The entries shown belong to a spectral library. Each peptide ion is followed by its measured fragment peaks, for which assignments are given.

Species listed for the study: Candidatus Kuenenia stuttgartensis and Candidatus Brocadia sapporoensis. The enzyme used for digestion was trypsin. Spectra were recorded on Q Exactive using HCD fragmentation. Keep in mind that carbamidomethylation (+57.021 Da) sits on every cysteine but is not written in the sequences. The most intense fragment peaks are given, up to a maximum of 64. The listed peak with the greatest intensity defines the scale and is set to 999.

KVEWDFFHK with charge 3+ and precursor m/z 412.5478
86.097 532
88.040 56 imm. D
101.072 30
101.108 23 a1
102.056 49 imm. E
110.072 303 imm. H
111.045 28
116.071 39
120.082 999 imm. F
129.103 310 y1-H2O
130.066 220
130.087 75 y1-NH3
132.081 46
136.076 74
143.118 27
147.113 81 y1
156.077 64
157.134 93
159.092 164 imm. W
161.129 30
166.062 26
170.061 25
172.108 29
175.120 89
183.150 75
185.130 34
187.087 35
196.145 49
201.124 76
211.144 34 b2-NH3
215.082 47
229.120 29
233.166 139
246.125 75
249.640 63
257.140 34
258.152 25
266.162 87 y2-H2O
267.146 23 y2-NH3
268.109 45
269.162 94
270.126 31
284.173 117 y2
285.136 148
286.143 25
286.188 272
288.135 24
289.659 36 y4++
298.119 26
303.147 25
340.187 34 b3-NH3
357.217 23 b3
393.227 28
431.242 89 y3
432.198 28
454.281 22
551.295 111
562.301 149
578.314 44 y4
601.410 26
620.360 23
621.354 23
693.335 28 y5
709.367 66
Confidence: firm, 99%

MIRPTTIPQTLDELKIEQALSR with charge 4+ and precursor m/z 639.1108
183.150 179 internal IP-CO
185.093 173
185.166 352
187.108 129
187.145 277 internal TI-CO
197.130 214 internal TI-H2O
198.125 172 internal PQ-CO
201.124 449 b3++
211.145 136 internal IP
213.088 192
213.161 220
215.141 407 internal TI
217.138 213 a2
226.120 827 internal PQ
228.135 144
229.119 303 internal LD
233.165 356
234.126 130
235.107 124
242.151 163
242.186 134 internal LK
243.133 295
244.094 135
245.078 175 internal DE
245.131 137 b2
258.147 126
261.160 155
262.152 123 y2
272.174 331
283.141 143
284.128 125
309.156 130 internal PQT-H2O
327.168 259 internal PQT
358.164 191 internal LDE
401.236 262 b3
441.200 132
446.275 199 y4
472.785 198 y8++
563.320 269
574.335 419 y5
575.325 191
599.344 126 b5
651.358 212 y11++
656.357 319
672.394 209 a6
682.374 397 b6-H2O
700.385 953 b6
703.378 772 y6
741.448 162
758.432 334 y13++
769.442 249
784.416 376
785.478 979 a7
813.468 999 b7
813.946 172 y14-NH3++
815.461 171
816.462 863 y7
853.479 128
870.988 332 y15++
944.558 378 y8
1057.641 198 y9
1186.673 172 y10
1301.702 219 y11
1516.855 123
Confidence: firm, 99%

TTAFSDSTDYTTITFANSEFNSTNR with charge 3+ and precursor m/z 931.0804
120.081 999 imm. F
130.086 266
136.075 365 imm. Y
141.065 96
157.097 126
159.076 60
167.081 76
175.107 308 a2
175.118 218 y1
185.092 935 b2-H2O
187.144 188 internal TI-CO
191.117 231 internal AF-CO
197.128 100 internal TI-H2O
202.082 82 internal NS
203.102 394 b2
215.138 102 internal TI
219.112 174 internal AF
221.128 370 internal TF-CO
249.123 222 internal TF
256.128 866 b3-H2O
272.134 89 y2-NH3
274.139 303 b3
286.102 68
289.161 140 y2
298.175 211
320.159 108 internal TAF
390.208 151 y3
393.212 135 a4
399.223 60
403.196 63 b4-H2O
421.207 112 b4
463.181 64
477.240 272 y4
488.161 65
506.172 85
574.257 88 y5-NH3
591.283 340 y5
623.266 64 b6
628.258 70
653.240 68
721.324 58 y6-NH3
738.351 622 y6
867.393 338 y7
908.360 70 b9-H2O
926.371 198 b9
954.425 487 y8
1050.458 76 y9-H2O
1051.440 256 y9-NH3
1053.413 77
1068.468 797 y9
1071.424 126 b10-H2O
1089.434 88 b10
1121.495 62 y10-H2O
1122.477 211 y10-NH3
1139.505 746 y10
1172.472 85 b11-H2O
1255.509 74
1269.546 142 y11-NH3
1273.520 58 b12-H2O
1286.574 480 y11
1369.611 71 y12-H2O
1370.594 184 y12-NH3
1387.622 595 y12
1500.704 85 y13
Confidence: firm, 99%

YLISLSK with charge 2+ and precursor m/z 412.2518
60.045 13 imm. S
69.071 11
70.066 64
72.082 80
72.122 14
74.061 19
84.045 30
84.082 107 imm. K-NH3
85.012 32
86.097 516 imm. L/I
87.056 11
88.040 30
91.055 21
101.072 13
101.108 11 imm. K
102.056 26
104.054 16
110.072 28
111.045 91
118.999 14
119.050 31
120.081 113
129.103 131 y1-H2O
130.066 11
130.087 49 y1-NH3
136.076 999 imm. Y
143.119 22
145.032 16
147.045 24
147.113 102 y1
159.092 18
171.113 11
171.150 24
173.129 46 internal IS-CO
175.088 16
175.120 29
183.115 13 internal IS-H2O
187.145 33
199.181 30 internal LI-CO
201.124 72 internal IS
216.135 55 y2-H2O
227.176 17 internal LI
234.146 226 y2
249.161 343 a2
272.136 10
277.156 63 b2
288.156 23 internal SLS
296.198 56 internal LIS-H2O
314.208 30 internal LIS
347.230 71 y3
383.228 12
401.243 15 internal ISLS
416.250 13 y4-H2O
434.263 120 y4
529.338 13 y5-H2O
547.347 137 y5
660.432 35 y6
Confidence: firm, 99%

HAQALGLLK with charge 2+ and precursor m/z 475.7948
69.071 24
70.066 181
72.082 130
72.493 34
74.061 73
81.071 22
83.061 25
84.045 64 imm. Q-NH3
84.082 248 imm. K-NH3
85.012 41
86.097 999 imm. L/I
87.056 21
101.072 58 imm. Q
102.055 34
103.022 43
104.054 45
110.072 599 imm. H
120.081 89
121.032 22
123.118 156
129.066 29
129.103 287 y1-H2O
130.087 131 y1-NH3
134.994 44
136.077 88
140.071 221
141.103 24
143.119 133
145.098 64
147.113 152 y1
149.010 22
153.004 32
159.066 36
167.056 45
169.134 53
171.113 27
173.093 25
173.129 31
175.120 67
176.093 42
181.110 71 a2
187.145 33
197.129 67
199.181 49
207.113 40
209.104 116 b2
215.140 34
216.124 752
217.138 27
221.085 22
225.043 49
225.125 25
239.095 67
260.198 61 y2
295.104 22
299.063 47
319.153 28 b3-H2O
337.161 25 b3
408.201 40 b4
414.246 51
428.264 75
578.307 74 b6
691.394 45 b7
813.513 23
Confidence: firm, 99%